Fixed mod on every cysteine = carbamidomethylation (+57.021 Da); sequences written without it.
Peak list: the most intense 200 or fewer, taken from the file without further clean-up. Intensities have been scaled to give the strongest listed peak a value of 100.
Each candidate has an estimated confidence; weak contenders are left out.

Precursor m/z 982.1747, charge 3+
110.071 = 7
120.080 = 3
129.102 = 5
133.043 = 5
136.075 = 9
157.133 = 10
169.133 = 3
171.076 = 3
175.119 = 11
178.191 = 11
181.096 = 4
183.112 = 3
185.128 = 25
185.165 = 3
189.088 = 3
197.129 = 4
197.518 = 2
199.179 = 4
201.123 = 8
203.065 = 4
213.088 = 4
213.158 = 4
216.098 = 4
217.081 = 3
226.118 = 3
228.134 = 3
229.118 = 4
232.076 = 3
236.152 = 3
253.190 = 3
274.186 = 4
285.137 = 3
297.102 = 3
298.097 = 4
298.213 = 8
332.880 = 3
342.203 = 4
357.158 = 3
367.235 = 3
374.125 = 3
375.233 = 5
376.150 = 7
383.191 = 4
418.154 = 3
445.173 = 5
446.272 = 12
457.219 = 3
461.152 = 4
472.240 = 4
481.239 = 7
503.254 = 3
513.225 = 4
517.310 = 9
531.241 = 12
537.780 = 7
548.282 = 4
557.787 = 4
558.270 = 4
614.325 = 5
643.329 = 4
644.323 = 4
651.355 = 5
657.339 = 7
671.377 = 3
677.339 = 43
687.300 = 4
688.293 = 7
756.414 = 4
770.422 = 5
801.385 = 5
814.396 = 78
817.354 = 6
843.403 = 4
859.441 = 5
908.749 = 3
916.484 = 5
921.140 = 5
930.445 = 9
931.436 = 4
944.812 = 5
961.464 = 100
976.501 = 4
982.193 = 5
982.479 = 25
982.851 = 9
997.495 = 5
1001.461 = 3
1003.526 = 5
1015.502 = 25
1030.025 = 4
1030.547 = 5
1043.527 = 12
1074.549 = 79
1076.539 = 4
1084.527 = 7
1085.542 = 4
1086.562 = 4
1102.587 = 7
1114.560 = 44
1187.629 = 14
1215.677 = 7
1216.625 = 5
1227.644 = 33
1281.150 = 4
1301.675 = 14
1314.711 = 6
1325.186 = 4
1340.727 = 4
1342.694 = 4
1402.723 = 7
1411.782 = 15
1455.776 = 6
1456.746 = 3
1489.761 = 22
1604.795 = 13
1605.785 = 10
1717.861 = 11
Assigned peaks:
- y1 +R, 175.119
- y2 +V, 274.186
- y3 +T, 375.233
- y4 +A, 446.272
- y5 +A, 517.310
- y6 +C, 677.339
- y7 +H, 814.396
- y8 +F, 961.464
- y8²⁺, 481.239
- y9 +I, 1074.549
- y9²⁺, 537.780
- y10 +I, 1187.629
- y11 +N, 1301.675
- y11²⁺, 651.355
- y12 +T, 1402.723
- y13 +S, 1489.761
- y14 +D, 1604.795
- y15 +I, 1717.861
- y15²⁺, 859.441
- y18²⁺ +EVI, 1030.025
- b2 +LA, 185.128
- b3 +L, 298.213
- b6 +SEE, 643.329
- b9 +DKE, 1015.502
- b10 +V, 1114.560
- b10²⁺, 557.787
- b11 +I, 1227.644
- b11²⁺, 614.325
- b12 +I, 1340.727
- b13 +D, 1455.776
- y8-H2O²⁺, 472.240
- b4-H2O, 367.235
- b9-H2O, 997.495
- a2, 157.133
- a10, 1086.562
- prec-NH3³⁺, 976.501
- int. ST-H2O, 171.076
- int. LS-H2O, 183.112
- int. VI-CO, 185.165
- int. ST, 189.088
- int. LS, 201.123
- int. DS, 203.065
- int. VI, 213.158
- int. TN, 216.098
- int. SE, 217.081
- int. NI, 228.134
- int. EV, 229.118
- int. CA, 232.076
- int. HC, 298.097
- int. EVI, 342.203
- int. DSTN, 418.154
- int. SEED, 461.152
- imm. H, 110.071
- imm. F, 120.080
- imm. C(cam), 133.043
Rank 1: LALSEEDKEVIIDSTNIIFHCAATVR
Reliability: very high, 99%
Mods: only the fixed ones | Elemental formula: C128H210N34O43S | Theoretical neutral mass: 2943.5012 Da | Matched intensity: 68% | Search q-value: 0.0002 | Measured neutral mass: 2943.502 Da | Residues the ladder does not order: L1-A2, S4-E6, D7-K8

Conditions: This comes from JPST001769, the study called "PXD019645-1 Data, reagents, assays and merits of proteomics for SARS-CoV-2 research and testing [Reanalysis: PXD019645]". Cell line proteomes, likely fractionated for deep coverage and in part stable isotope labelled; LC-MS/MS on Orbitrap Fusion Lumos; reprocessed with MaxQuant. Protein digestion was performed with trypsin. The spectra were recorded on Orbitrap Fusion Lumos.